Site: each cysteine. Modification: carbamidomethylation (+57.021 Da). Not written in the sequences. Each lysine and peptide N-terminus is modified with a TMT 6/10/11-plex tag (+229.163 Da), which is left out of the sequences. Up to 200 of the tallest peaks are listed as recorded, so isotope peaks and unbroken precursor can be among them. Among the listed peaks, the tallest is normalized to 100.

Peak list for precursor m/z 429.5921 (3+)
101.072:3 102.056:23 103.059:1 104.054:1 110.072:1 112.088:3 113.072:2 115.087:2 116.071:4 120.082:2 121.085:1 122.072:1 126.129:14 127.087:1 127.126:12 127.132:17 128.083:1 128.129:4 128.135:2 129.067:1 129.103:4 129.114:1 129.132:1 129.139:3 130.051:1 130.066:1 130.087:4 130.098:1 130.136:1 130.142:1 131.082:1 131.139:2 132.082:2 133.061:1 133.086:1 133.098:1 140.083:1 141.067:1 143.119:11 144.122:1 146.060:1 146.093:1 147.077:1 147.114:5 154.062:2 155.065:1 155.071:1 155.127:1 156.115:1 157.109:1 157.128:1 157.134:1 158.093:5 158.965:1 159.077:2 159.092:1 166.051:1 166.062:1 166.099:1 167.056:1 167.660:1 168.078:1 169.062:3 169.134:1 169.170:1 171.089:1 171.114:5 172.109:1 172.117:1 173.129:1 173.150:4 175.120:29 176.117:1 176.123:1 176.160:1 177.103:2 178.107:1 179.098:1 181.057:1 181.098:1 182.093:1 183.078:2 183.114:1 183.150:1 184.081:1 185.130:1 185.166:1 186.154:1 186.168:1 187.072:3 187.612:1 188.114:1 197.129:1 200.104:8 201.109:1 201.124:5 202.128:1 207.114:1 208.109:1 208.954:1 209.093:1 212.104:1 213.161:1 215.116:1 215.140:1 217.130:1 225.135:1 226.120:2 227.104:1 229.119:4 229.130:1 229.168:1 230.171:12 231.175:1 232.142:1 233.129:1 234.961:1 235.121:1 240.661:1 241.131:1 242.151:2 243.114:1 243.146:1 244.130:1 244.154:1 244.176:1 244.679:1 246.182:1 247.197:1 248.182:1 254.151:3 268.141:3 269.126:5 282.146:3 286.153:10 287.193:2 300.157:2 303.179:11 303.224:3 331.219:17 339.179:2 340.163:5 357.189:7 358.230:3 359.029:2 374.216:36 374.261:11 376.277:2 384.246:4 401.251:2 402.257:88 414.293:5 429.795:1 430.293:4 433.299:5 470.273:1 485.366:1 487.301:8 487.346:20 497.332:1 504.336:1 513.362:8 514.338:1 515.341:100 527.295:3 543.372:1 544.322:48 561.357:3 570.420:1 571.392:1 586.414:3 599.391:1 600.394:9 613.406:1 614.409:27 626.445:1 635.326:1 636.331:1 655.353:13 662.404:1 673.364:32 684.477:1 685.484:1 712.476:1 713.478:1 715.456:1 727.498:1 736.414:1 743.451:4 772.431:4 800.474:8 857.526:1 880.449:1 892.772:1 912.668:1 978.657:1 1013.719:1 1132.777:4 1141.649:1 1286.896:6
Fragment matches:
  175.120 y1
  303.179 y2
  374.216 y3
  187.612 y3^2
  487.301 y4
  244.154 y4^2
  544.322 y5
  673.364 y6
  772.431 y7
  331.219 b1
  402.257 b2
  515.341 b3
  614.409 b4
  743.451 b5
  800.474 b6
  157.109 y1-H2O
  158.093 y1-NH3
  286.153 y2-NH3
  357.189 y3-NH3
  179.098 y3-NH3^2
  470.273 y4-NH3
  527.295 y5-NH3
  655.353 y6-H2O
  384.246 b2-H2O
  497.332 b3-H2O
  303.224 a1
  374.261 a2
  487.346 a3
  586.414 a4
  715.456 a5
  143.119 internal GL-CO
  157.134 internal AI-CO
  159.077 internal EG-CO
  169.062 internal EG-H2O
  171.114 internal GL
  172.109 internal AQ-CO
  185.130 internal AI
  185.166 internal IV-CO
  187.072 internal EG
  200.104 internal AQ
  201.124 internal VE-CO
  213.161 internal IV
  229.119 internal VE
  242.151 internal GLA
  282.146 internal EGL-H2O
  300.157 internal EGL
  101.072 immonium Q
  102.056 immonium E
  112.088 immonium R-NH3
  129.114 immonium R
  230.171 whole tag
  126.129 reporter ion
  127.126 reporter ion
  127.132 reporter ion
  128.129 reporter ion
  128.135 reporter ion
  129.132 reporter ion
  129.139 reporter ion
  130.136 reporter ion
  130.142 reporter ion
  131.139 reporter ion
  103.059 immonium E isotope
  144.122 internal GL-CO isotope
  172.117 internal GL isotope
  176.123 y1 isotope
  186.168 internal IV-CO isotope
  188.114 y3^2 isotope
  201.109 internal AQ isotope
  202.128 internal VE-CO isotope
  231.175 whole tag isotope
Sequences that fit:
1. TAIVEGLAQR | 99%
Theoretical neutral mass: 1285.7557 Da
Mass error: -0.9 ppm
Explained intensity: 80%
Measured neutral mass: 1285.754 Da
Residues whose order the peaks leave open: none

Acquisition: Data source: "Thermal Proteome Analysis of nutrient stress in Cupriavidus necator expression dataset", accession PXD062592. The biological material was derived from Cupriavidus necator H16. Cells lysed in urea or heated over a 30–100 °C gradient then lysed; tryptic digestion, TMT-10plex labelling for thermal profiling; nano-LC C18, 300 min gradient; Q Exactive positive mode, top-12 DDA HCD; MaxQuant search. Recorded for this sample: strain: H16; material: cells. For digestion, trypsin was used. The spectra were recorded on Q Exactive. These are deconvoluted peaks, so an ion of higher charge, the precursor included, can appear at its 1+ m/z.